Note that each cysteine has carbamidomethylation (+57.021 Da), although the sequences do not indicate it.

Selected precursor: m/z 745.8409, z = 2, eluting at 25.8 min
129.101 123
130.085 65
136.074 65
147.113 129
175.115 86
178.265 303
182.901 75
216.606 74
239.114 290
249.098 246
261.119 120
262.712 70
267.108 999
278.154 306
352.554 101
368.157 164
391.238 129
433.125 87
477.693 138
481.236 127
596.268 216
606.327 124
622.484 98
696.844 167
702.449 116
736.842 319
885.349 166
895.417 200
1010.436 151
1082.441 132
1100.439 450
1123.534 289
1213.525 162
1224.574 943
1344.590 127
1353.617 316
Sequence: HETLDSSDSQIMK
Certainty: 99%
Could also be: nothing close
PTMs: none; Precursor mass error: -3.1 ppm; Matched intensity: 82%; Cleavages seen: 9 of 12; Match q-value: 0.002; Organism: Mus musculus; Peptide ends: one end was not made by the enzyme; Order not shown by the fragments: S6-D8, S9-Q10
Matched peaks: 129.101 -> y1-H2O; 130.085 -> y1-NH3; 147.113 -> y1; 239.114 -> a2; 249.098 -> b2-H2O; 267.108 -> b2; 278.154 -> y2; 368.157 -> b3; 391.238 -> y3; 477.693 -> b9-H2O++; 481.236 -> b4; 596.268 -> b5; 606.327 -> y5; 736.842 -> precursor-H2O++; 885.349 -> b8; 895.417 -> y8; 1010.436 -> y9; 1082.441 -> b10-H2O; 1100.439 -> b10; 1123.534 -> y10; 1213.525 -> b11; 1224.574 -> y11; 1344.590 -> b12; 1353.617 -> y12

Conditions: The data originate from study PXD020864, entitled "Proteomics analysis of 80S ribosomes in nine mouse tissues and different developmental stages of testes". The sample was sourced from Mus musculus. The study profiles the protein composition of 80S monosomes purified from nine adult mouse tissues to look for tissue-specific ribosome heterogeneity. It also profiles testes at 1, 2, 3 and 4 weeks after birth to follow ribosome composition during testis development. Proteins were digested with trypsin. Instrument and fragmentation method: Orbitrap Fusion Lumos, HCD.